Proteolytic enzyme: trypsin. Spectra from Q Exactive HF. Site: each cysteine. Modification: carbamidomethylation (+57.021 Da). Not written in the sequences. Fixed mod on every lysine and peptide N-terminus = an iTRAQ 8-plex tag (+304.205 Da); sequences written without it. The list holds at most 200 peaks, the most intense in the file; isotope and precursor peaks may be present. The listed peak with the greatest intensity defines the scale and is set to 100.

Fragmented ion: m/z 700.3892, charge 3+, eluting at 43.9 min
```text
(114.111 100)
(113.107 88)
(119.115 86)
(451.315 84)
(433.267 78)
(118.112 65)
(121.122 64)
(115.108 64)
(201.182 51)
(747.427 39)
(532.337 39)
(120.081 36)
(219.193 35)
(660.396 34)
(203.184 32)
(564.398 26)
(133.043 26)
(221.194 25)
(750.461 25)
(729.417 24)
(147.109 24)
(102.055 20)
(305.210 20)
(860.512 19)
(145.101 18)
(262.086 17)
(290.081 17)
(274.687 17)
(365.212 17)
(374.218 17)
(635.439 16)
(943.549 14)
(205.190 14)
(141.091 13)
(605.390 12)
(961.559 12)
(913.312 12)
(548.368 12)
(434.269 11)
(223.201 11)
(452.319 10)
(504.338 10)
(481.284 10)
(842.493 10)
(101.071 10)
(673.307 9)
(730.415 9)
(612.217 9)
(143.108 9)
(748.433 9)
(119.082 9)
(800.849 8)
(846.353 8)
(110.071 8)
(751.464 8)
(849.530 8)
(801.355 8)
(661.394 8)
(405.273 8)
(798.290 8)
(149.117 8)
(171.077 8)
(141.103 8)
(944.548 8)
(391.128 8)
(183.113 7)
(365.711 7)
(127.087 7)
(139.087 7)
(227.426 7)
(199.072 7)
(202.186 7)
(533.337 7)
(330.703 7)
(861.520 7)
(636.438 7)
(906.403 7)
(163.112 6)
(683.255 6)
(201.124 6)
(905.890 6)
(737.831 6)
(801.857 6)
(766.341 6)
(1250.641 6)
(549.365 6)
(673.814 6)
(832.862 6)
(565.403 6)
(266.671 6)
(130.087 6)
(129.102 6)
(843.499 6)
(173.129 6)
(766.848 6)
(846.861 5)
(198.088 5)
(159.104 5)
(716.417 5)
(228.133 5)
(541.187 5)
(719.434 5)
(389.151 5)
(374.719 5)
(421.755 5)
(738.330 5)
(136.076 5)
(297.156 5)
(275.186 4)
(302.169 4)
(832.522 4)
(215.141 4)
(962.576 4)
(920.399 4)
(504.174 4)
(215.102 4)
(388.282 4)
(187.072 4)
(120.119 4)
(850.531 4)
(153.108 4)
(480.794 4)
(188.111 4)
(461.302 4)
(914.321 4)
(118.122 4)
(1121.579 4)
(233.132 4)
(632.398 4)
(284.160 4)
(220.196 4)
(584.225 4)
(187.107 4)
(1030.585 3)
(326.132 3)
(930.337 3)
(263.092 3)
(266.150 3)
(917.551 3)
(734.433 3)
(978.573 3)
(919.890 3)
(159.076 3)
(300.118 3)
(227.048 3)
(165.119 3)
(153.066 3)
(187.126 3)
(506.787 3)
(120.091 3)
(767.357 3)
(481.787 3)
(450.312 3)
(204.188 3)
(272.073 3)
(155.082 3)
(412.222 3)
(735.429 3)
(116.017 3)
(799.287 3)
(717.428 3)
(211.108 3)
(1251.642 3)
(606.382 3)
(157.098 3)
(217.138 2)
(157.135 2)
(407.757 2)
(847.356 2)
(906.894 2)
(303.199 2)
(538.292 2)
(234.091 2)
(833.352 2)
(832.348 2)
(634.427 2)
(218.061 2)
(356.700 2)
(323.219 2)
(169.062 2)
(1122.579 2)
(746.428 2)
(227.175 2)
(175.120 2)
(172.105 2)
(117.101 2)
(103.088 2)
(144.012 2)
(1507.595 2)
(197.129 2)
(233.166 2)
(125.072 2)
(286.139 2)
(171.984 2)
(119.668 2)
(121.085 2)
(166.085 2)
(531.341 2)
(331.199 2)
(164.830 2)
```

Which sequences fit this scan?
* QVQSLTCEVDALK: 99%

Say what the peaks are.
114.111 (reporter), 113.107 (reporter), 119.115 (reporter), 451.315 (y_1), 433.267 (b_1), 118.112 (reporter), 121.122 (reporter), 115.108 (reporter), 747.427 (b_4), 532.337 (b_2), 660.396 (b_3), 564.398 (y_2), 133.043 (immonium C(cam)), 750.461 (y_4), 729.417 (b_4-H2O), 102.055 (immonium E), 305.210 (intact tag), 860.512 (b_5), 635.439 (y_3), 943.549 (b_6-H2O), 961.559 (b_6), 434.269 (b_1 isotope), 452.319 (y_1 isotope), 504.338 (a_2), 481.284 (y_6-NH3 2+), 842.493 (b_5-H2O), 101.071 (immonium Q), 730.415 (b_4-H2O isotope), 748.433 (b_4 isotope), 751.464 (y_4 isotope), 849.530 (y_5), 661.394 (b_3 isotope), 405.273 (a_1), 944.548 (b_6-H2O isotope), 391.128 (int(TCE)), 533.337 (b_2 isotope), 861.520 (b_5 isotope), 636.438 (y_3 isotope), 1250.641 (b_8), 565.403 (y_2 isotope), 843.499 (b_5-H2O isotope), 719.434 (a_4), 302.169 (int(SLT)), 504.174 (int(CEVD)), 120.119 (reporter), 850.531 (y_5 isotope), 118.122 (reporter), 1121.579 (b_7), 632.398 (a_3), 284.160 (int(SLT-H2O)), 978.573 (y_6), 481.787 (y_6-NH3 2+ isotope), 1251.642 (b_8 isotope), 1122.579 (b_7 isotope), 286.139 (int(VDA))

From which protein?
Vimentin (VIM, A0A8C2RX05), residues 447 to 459.

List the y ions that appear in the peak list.
y1, y2, y3, y4, y5 and y6.

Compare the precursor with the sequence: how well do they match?
The m/z should be 700.3924 in theory, so the error is -4.6 ppm.

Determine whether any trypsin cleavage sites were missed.
Zero.